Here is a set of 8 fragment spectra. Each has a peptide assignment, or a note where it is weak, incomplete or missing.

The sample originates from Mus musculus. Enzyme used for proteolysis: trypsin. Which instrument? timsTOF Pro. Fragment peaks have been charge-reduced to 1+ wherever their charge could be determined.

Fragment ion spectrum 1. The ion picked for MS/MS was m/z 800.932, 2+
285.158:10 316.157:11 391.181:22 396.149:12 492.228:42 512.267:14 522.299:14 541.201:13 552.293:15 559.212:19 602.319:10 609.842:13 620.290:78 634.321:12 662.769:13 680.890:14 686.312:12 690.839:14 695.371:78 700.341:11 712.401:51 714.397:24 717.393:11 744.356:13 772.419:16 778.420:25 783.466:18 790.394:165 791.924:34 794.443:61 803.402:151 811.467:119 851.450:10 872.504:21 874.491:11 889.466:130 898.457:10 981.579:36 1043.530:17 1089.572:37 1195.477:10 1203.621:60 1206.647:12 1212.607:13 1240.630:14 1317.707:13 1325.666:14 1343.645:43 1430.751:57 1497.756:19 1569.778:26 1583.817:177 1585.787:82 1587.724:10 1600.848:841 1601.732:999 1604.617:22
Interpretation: GLNLNK(+72.02)VGIQTDEK (0.75)
Peak assignments:
| m/z | ion |
|---|---|
| 285.158 | b3+ |
| 391.181 | y3+ |
| 492.228 | y4+ |
| 602.319 | y10++ |
| 620.290 | y5+ |
| 695.371 | b6-NH3+ |
| 712.401 | b6+ |
| 772.419 | y13++ |
| 790.394 | y7+ |
| 791.924 | precursor-H2O++ |
| 794.443 | b7-NH3+ |
| 811.467 | b7+ |
| 851.450 | b8-NH3+ |
| 889.466 | y8+ |
| 981.579 | b9+ |
| 1089.572 | y9+ |
| 1203.621 | y10+ |
| 1430.751 | y12+ |
| 1600.848 | precursor+ |

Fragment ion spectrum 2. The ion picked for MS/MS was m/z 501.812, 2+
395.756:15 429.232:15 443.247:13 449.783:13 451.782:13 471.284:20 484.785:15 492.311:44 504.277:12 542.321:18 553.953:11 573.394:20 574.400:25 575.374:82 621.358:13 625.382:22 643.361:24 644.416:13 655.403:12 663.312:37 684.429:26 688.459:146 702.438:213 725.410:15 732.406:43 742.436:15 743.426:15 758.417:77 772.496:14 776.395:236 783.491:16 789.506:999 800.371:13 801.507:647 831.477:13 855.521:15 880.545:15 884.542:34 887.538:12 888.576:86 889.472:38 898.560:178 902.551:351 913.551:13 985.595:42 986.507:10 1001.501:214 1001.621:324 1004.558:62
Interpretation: NVTLK(+86.04)TIK (0.75); or NVTLKTIK(+86.04) (0.15)
Positional isomers that this scan does not fully resolve.
Species: Mus musculus
Peak assignments, assuming the first:
| m/z | ion |
|---|---|
| 575.374 | y4+ |
| 688.459 | y5+ |
| 725.410 | b6-H2O+ |
| 743.426 | b6+ |
| 789.506 | y6+ |
| 888.576 | y7+ |

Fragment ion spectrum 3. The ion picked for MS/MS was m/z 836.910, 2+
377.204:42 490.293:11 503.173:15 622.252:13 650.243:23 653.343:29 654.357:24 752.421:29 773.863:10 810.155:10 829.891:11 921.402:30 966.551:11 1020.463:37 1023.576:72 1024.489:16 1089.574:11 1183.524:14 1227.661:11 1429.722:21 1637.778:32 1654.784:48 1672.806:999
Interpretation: DQSDGFGK(+86.04)VYITEK (0.90)
Chemical formula: C74H113N17O27; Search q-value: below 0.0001; Species: Mus musculus
Peak assignments:
| m/z | ion |
|---|---|
| 377.204 | y3+ |
| 490.293 | y4+ |
| 503.173 | b5+ |
| 622.252 | a6+ |
| 650.243 | b6+ |
| 752.421 | y6+ |
| 921.402 | b8+ |
| 966.551 | y7+ |
| 1020.463 | b9+ |
| 1023.576 | y8+ |
| 1183.524 | b10+ |
| 1227.661 | y10+ |
| 1429.722 | y12+ |
| 1672.806 | precursor+ |

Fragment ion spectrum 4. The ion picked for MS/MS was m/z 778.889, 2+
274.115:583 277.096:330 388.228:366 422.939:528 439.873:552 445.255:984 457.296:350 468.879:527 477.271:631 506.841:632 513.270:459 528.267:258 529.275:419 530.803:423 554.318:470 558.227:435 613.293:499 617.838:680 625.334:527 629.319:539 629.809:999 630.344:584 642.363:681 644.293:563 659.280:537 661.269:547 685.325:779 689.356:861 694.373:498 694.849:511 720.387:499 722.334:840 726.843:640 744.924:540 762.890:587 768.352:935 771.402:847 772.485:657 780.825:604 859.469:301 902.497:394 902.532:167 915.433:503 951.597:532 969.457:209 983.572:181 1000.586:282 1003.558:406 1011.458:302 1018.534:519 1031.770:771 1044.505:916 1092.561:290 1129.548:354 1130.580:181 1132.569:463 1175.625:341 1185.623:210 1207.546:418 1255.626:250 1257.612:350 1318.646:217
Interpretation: LWQK(+86.04)FLDDYSR (0.90)
Chemical formula: C73H105N17O21; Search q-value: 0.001
Peak assignments:
| m/z | ion |
|---|---|
| 625.334 | b4-NH3+ |
| 629.319 | y9++ |
| 642.363 | b4+ |
| 768.352 | y6+ |
| 902.497 | b6+ |
| 915.433 | y7+ |
| 1129.548 | y8+ |
| 1132.569 | b8+ |
| 1257.612 | y9+ |

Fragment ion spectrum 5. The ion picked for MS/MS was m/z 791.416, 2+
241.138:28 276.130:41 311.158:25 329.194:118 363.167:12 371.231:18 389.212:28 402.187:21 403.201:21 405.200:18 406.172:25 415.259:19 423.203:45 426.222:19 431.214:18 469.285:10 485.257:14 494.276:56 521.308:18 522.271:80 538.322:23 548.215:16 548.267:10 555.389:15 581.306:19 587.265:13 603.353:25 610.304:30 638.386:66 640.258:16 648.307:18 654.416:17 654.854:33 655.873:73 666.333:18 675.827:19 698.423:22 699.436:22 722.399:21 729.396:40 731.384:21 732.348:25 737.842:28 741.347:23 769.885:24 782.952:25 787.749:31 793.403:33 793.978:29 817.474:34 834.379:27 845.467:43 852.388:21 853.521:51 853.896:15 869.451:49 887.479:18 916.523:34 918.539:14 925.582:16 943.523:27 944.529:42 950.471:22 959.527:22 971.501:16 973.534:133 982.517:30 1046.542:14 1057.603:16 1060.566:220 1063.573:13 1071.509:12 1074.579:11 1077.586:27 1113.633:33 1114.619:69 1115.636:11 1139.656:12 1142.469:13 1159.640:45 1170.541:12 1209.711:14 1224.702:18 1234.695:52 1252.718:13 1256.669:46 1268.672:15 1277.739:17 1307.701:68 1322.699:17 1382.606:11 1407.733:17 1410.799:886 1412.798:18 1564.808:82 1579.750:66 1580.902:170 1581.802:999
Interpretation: FQFVSGADEK(+86.04)VLR (0.85)
Chemical formula: C72H112N18O22; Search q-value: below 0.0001; Species: Mus musculus
Peak assignments:
| m/z | ion |
|---|---|
| 276.130 | b2+ |
| 405.200 | b3-H2O+ |
| 406.172 | b3-NH3+ |
| 423.203 | b3+ |
| 494.276 | a4+ |
| 522.271 | b4+ |
| 648.307 | b6-H2O+ |
| 666.333 | b6+ |
| 834.379 | b8-H2O+ |
| 845.467 | y6+ |
| 852.388 | b8+ |
| 916.523 | y7+ |
| 973.534 | y8+ |
| 1060.566 | y9+ |
| 1159.640 | y10+ |
| 1407.733 | b12+ |

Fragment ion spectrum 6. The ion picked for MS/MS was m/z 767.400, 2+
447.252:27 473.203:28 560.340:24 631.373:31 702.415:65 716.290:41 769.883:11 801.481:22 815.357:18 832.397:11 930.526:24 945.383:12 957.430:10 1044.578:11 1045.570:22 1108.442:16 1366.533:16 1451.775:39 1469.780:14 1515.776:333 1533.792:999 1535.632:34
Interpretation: QM(+15.99)K(+86.04)NEVAALTAAGK (0.90)
Chemical formula: C64H112N18O23S; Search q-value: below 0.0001; Species: Mus musculus
Peak assignments:
| m/z | ion |
|---|---|
| 447.252 | y5+ |
| 473.203 | b3-NH3+ |
| 560.340 | y6+ |
| 631.373 | y7+ |
| 702.415 | y8+ |
| 716.290 | b5-NH3+ |
| 801.481 | y9+ |
| 815.357 | b6-NH3+ |
| 832.397 | b6+ |
| 930.526 | y10+ |
| 957.430 | b8-NH3+ |
| 1044.578 | y11+ |
| 1533.792 | precursor+ |

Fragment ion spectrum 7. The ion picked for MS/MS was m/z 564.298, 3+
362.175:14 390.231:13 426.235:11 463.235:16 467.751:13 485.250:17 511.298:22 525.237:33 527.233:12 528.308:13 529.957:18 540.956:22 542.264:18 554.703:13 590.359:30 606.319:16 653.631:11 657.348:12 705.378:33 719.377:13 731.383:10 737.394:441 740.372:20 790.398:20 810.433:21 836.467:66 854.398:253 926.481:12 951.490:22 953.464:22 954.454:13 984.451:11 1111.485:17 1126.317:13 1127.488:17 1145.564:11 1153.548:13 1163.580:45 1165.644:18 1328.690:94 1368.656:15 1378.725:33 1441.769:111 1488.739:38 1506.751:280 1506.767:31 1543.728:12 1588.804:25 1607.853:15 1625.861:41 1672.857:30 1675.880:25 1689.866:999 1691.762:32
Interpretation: AIEK(+86.04)ETDLDSLKDK (0.85)
Chemical formula: C72H123N17O29; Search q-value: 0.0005; Species: Mus musculus
Peak assignments:
| m/z | ion |
|---|---|
| 390.231 | y3+ |
| 485.250 | b8-NH3++ |
| 528.308 | b4+ |
| 542.264 | b9-H2O++ |
| 590.359 | y5+ |
| 657.348 | b5+ |
| 705.378 | y6+ |
| 740.372 | b6-H2O+ |
| 810.433 | y13++ |
| 1145.564 | y10-H2O+ |
| 1163.580 | y10+ |
| 1488.739 | y12-H2O+ |
| 1506.751 | y12+ |

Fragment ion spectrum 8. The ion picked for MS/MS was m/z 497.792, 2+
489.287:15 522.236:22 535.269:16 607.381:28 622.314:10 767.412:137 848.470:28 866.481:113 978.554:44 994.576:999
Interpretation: KVC(+57.02)FK(+86.04)VK (0.80); or KVC(+57.02)FKVK(+86.04) (0.05)
Positional isomers that this scan does not fully resolve.
Peak assignments, assuming the first:
| m/z | ion |
|---|---|
| 522.236 | internal-C(+57.02)FK(+86.04) |
| 535.269 | b4+ |
| 607.381 | y4+ |
| 767.412 | y5+ |
| 848.470 | b6+ |
| 866.481 | y6+ |
| 994.576 | precursor+ |